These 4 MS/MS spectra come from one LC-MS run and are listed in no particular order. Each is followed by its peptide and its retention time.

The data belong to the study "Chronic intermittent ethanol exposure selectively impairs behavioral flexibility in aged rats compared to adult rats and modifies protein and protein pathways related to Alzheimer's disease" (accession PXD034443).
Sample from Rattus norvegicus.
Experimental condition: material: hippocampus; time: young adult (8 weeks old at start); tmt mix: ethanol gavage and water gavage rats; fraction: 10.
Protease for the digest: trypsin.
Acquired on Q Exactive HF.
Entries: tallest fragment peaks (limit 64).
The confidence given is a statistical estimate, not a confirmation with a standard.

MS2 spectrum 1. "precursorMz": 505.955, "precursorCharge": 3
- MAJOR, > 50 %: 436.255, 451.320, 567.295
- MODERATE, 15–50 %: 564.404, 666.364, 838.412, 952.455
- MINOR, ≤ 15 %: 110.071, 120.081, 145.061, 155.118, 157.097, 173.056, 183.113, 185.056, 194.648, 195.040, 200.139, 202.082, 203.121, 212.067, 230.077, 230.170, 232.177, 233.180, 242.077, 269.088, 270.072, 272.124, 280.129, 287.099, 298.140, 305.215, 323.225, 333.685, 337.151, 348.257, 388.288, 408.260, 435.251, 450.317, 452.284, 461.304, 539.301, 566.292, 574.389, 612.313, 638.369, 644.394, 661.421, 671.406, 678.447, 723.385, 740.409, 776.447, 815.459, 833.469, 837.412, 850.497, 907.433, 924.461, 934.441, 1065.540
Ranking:
1) [+304.2071]-MMVGN[+0.9840]NLK[+304.2071], probability 0.99
Peak labels: internal GN[+0.9840]-CO at 145.061, internal VG at 157.097, internal GN[+0.9840] at 173.056, internal N[+0.9840]N-CO at 202.082, internal N[+0.9840]N at 230.077, internal VGN[+0.9840] at 272.124, internal GN[+0.9840]N at 287.099, intact tag at 305.215, a1+ at 408.260, b1+ at 436.255, y1+ at 451.320, a2+ at 539.301, y2+ at 564.404, b2+ at 567.295, a3+ at 638.369, y3-NH3+ at 661.421, b3+ at 666.364, y3+ at 678.447, b4+ at 723.385, y4-NH3+ at 776.447, y5-NH3+ at 833.469, b5+ at 838.412, y5+ at 850.497, a6+ at 924.461, b6-H2O+ at 934.441, b6+ at 952.455, b7+ at 1065.540
RT: 64.7 min

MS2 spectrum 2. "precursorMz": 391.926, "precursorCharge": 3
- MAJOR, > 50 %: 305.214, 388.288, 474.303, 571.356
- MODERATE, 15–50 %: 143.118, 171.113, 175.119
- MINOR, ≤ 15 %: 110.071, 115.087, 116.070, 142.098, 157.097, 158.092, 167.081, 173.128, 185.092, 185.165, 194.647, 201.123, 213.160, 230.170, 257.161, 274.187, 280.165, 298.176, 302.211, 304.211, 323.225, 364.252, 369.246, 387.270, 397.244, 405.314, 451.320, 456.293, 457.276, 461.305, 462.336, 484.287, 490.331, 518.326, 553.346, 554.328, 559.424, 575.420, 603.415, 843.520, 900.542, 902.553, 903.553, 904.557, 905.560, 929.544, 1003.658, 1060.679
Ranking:
1) LGK[+304.2071]PSLVR, probability 0.99
Peak labels: a2+ at 143.118, internal PS-CO at 157.097, y1-NH3+ at 158.092, internal PS-H2O at 167.081, b2+ at 171.113, internal SL-CO at 173.128, y1+ at 175.119, internal PS at 185.092, internal LV-CO at 185.165, internal SL at 201.123, internal LV at 213.160, y2-NH3+ at 257.161, y2+ at 274.187, internal PSL-H2O at 280.165, internal PSL at 298.176, b3++ at 302.211, intact tag at 305.214, y3+ at 387.270, internal PSLV at 397.244, y4-H2O+ at 456.293, y4-NH3+ at 457.276, internal GK[+304.2071]-CO at 462.336, y4+ at 474.303, internal GK[+304.2071] at 490.331, y5-H2O+ at 553.346, y5-NH3+ at 554.328, y5+ at 571.356, a3+ at 575.420, b3+ at 603.415, y6+ at 1003.658, y7+ at 1060.679
RT: 38.4 min

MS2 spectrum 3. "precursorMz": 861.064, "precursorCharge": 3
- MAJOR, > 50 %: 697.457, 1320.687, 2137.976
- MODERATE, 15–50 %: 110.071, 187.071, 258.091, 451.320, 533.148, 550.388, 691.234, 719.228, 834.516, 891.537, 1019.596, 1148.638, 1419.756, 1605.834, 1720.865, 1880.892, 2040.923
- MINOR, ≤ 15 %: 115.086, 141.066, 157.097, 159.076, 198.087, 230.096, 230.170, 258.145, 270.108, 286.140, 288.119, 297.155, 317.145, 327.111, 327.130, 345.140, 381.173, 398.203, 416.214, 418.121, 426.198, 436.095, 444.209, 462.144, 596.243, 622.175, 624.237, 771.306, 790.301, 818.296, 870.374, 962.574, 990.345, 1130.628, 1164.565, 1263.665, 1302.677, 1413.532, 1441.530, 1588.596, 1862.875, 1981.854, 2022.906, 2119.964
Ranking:
1) VGTGEPC[+57.0215]C[+57.0215]DWVGDEGAGHFVK[+304.2071], probability 0.99
Peak labels: immonium H at 110.071, internal GT-H2O at 141.066, b2+ at 157.097, internal GT at 159.076, internal GE at 187.071, internal PC[+57.0215]-CO at 230.096, internal PC[+57.0215] at 258.091, b3+ at 258.145, internal TGE-H2O at 270.108, internal TGE at 288.119, b4-H2O+ at 297.155, internal GTGE at 345.140, a5+ at 416.214, internal PC[+57.0215]C[+57.0215] at 418.121, b5-H2O+ at 426.198, internal C[+57.0215]C[+57.0215]D at 436.095, b5+ at 444.209, y1+ at 451.320, internal C[+57.0215]DW at 462.144, internal PC[+57.0215]C[+57.0215]D at 533.148, y2+ at 550.388, internal C[+57.0215]C[+57.0215]DW at 622.175, y3+ at 697.457, internal PC[+57.0215]C[+57.0215]DW at 719.228, internal PC[+57.0215]C[+57.0215]DWV at 818.296, y4+ at 834.516, y5+ at 891.537, y6+ at 962.574, y7+ at 1019.596, y8-H2O+ at 1130.628, y8+ at 1148.638, y9+ at 1263.665, y10-H2O+ at 1302.677, y10+ at 1320.687, y11+ at 1419.756, y12+ at 1605.834, y13+ at 1720.865, y14-H2O+ at 1862.875, y14+ at 1880.892, y15-H2O+ at 2022.906, y15+ at 2040.923, y16-H2O+ at 2119.964, y16+ at 2137.976
RT: 60.8 min

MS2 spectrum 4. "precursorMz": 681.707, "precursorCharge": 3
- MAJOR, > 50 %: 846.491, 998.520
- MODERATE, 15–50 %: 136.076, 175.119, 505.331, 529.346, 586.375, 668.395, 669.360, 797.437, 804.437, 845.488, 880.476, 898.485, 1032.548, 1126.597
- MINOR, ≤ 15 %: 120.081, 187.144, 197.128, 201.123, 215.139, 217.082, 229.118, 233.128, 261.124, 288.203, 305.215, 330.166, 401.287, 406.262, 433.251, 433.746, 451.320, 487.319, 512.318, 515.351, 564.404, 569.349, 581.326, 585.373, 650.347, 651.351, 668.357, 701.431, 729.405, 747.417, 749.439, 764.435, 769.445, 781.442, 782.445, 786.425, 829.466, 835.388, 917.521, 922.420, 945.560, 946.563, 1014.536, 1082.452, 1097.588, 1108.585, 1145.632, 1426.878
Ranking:
1) [+304.2071]-TVYETLDIGW[+31.9898]QLLR, probability 0.90
Peak labels: immonium Y at 136.076, y1+ at 175.119, y2+ at 288.203, intact tag at 305.215, internal TLD at 330.166, y3+ at 401.287, b1+ at 406.262, b2-H2O+ at 487.319, b2+ at 505.331, y4-NH3+ at 512.318, y4+ at 529.346, b3+ at 668.395, y5+ at 747.417, a4+ at 769.445, b4+ at 797.437, y6+ at 804.437, b5-H2O+ at 880.476, b5+ at 898.485, y7+ at 917.521, y8-H2O+ at 1014.536, y8+ at 1032.548, b7-H2O+ at 1108.585, b7+ at 1126.597, y9+ at 1145.632
RT: 98.6 min